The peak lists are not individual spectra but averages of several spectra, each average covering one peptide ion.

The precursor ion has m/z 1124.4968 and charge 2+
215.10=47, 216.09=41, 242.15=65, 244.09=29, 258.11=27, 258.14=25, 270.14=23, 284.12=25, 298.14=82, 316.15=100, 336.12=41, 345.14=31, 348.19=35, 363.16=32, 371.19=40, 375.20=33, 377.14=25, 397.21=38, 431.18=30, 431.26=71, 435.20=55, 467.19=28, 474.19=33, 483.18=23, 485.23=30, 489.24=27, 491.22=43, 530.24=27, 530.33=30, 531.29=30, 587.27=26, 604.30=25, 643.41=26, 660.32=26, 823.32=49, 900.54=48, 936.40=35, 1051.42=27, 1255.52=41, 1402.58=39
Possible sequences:
1. LQENFDVFGFDISGEDMER 99%
PTMs: none; Theoretical neutral mass: 2246.9790 Da
Peaks accounted for: b_2 (242.15), internal-ISG (258.14), internal-DIS-H2O (298.14), internal-DIS (316.15), b_3 (371.19), internal-NFD (377.14), y_3 (435.20), internal-FGFD (467.19), b_4 (485.23), y_7 (823.32), y_8 (936.40), y_9 (1051.42), y_11 (1255.52), y_12 (1402.58)

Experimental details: The biological source of the sample is Zea mays. Acquired with CID fragmentation.